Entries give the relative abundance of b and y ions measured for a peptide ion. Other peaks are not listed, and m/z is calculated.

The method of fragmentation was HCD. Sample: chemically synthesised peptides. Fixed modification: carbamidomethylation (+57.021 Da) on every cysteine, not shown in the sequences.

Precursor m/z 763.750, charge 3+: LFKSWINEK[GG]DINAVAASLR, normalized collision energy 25
[175.119,13] = y1
[261.160,23] = b2
[375.235,10] = y3
[446.272,29] = y4
[476.287,10] = b4
[515.288,9] = y10^2
[517.309,90] = y5
[616.378,73] = y6
[630.840,9] = b9^2
[636.357,14] = y11^2
[662.366,13] = b5
[687.415,55] = y7
[688.354,31] = b10^2
[700.878,5] = y12^2
[744.896,27] = b11^2
[757.900,26] = y13^2
[775.450,35] = b6
[801.458,100] = y8
[801.917,10] = b12^2
[814.442,18] = y14^2
[837.436,24] = b13^2
[886.970,18] = b14^2
[889.493,11] = b7
[907.481,12] = y15^2
[914.542,21] = y9
[950.997,30] = y16^2
[1001.523,17] = b17^2
[1015.045,30] = y17^2
[1018.536,14] = b8
[1029.569,37] = y10

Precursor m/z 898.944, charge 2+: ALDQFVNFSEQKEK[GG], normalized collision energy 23
[185.128,8] = b2
[261.156,40] = y1
[300.155,6] = b3
[390.198,19] = y2
[428.214,17] = b4
[518.293,27] = y3
[575.282,30] = b5
[646.352,28] = y4
[674.351,35] = b6
[749.370,23] = y11^2
[775.394,15] = y5
[788.394,16] = b7
[806.884,39] = y12^2
[862.427,60] = y6
[863.426,17] = y13^2
[935.462,28] = b8
[1009.495,29] = y7
[1022.494,7] = b9
[1123.538,100] = y8
[1222.606,50] = y9
[1279.595,13] = b11
[1369.675,26] = y10
[1407.690,9] = b12
[1536.733,28] = b13
[1612.760,4] = y12

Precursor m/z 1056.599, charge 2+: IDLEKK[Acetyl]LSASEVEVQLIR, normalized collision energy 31
[175.119,10] = y1
[229.118,9] = b2
[288.203,4] = y2
[342.202,14] = b3
[401.287,5] = y3
[471.245,15] = b4
[529.346,8] = y4
[599.340,6] = b5
[628.414,11] = y5
[757.457,10] = y6
[769.445,36] = b6
[821.480,24] = y14^2
[856.525,12] = y7
[882.529,17] = b7
[886.002,5] = y15^2
[942.544,11] = y16^2
[969.562,4] = b8
[985.568,12] = y8
[1000.057,3] = y17^2
[1040.599,3] = b9
[1072.600,32] = y9
[1127.631,2] = b10
[1143.637,31] = y10
[1230.669,100] = y11
[1256.673,2] = b11
[1343.753,78] = y12
[1355.742,1] = b12
[1513.858,44] = y13
[1641.953,6] = y14

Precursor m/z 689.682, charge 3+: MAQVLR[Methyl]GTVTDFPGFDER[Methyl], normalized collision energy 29
[189.135,4] = y1
[203.085,9] = b2
[318.177,24] = y2
[331.143,12] = b3
[367.677,57] = y6^2
[430.212,3] = b4
[433.204,4] = y3
[436.245,5] = b8^2
[441.211,9] = y7^2
[485.779,3] = b9^2
[543.296,1] = b5
[580.273,5] = y4
[593.816,10] = b11^2
[637.294,26] = y5
[667.350,2] = b12^2
[713.413,4] = b6
[734.347,100] = y6
[762.876,1] = y13^2
[819.418,10] = y14^2
[868.952,14] = y15^2
[871.482,8] = b8
[881.415,15] = y7
[932.981,17] = y16^2
[968.500,10] = y17^2
[970.550,11] = b9
[996.442,11] = y8
[1071.598,3] = b10
[1097.490,12] = y9
[1186.625,37] = b11
[1196.558,1] = y10
[1333.693,18] = b12

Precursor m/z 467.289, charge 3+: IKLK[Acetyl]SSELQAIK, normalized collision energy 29
[147.113,49] = y1
[230.150,4] = y4^2
[242.186,24] = b2
[260.197,24] = y2
[263.192,15] = b4^2
[286.692,14] = y5^2
[306.708,8] = b5^2
[331.234,53] = y3
[350.224,3] = b6^2
[355.270,6] = b3
[394.729,3] = y7^2
[414.745,7] = b7^2
[459.293,60] = y4
[523.298,5] = y9^2
[525.376,26] = b4
[535.316,1] = b9^2
[570.835,6] = b10^2
[572.377,100] = y5
[579.840,5] = y10^2
[612.408,12] = b5
[643.888,77] = y11^2
[699.440,14] = b6
[701.419,50] = y6
[788.451,30] = y7
[828.483,48] = b7
[875.483,36] = y8
[941.567,7] = b8
[1045.589,5] = y9
[1069.625,1] = b9
[1140.662,4] = b10
[1158.673,2] = y10

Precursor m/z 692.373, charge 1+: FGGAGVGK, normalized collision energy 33
[147.113,16] = y1
[204.134,100] = y2
[205.097,12] = b2
[262.119,41] = b3
[303.203,52] = y3
[333.156,19] = b4
[360.224,97] = y4
[390.177,75] = b5
[431.261,35] = y5
[488.283,45] = y6
[489.246,40] = b6
[545.304,38] = y7
[546.267,9] = b7

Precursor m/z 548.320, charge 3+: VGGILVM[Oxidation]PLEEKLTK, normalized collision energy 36
[147.113,11] = y1
[157.097,24] = b2
[214.119,23] = b3
[248.160,12] = y2
[327.203,16] = b4
[361.245,6] = y3
[440.287,17] = b5
[479.284,14] = y8^2
[489.340,13] = y4
[539.355,6] = b6
[552.802,17] = y9^2
[602.336,4] = y10^2
[618.382,13] = y5
[658.878,1] = y11^2
[686.391,1] = b7
[747.425,16] = y6
[860.509,8] = y7
[957.562,100] = y8
[1104.597,21] = y9
[1203.665,7] = y10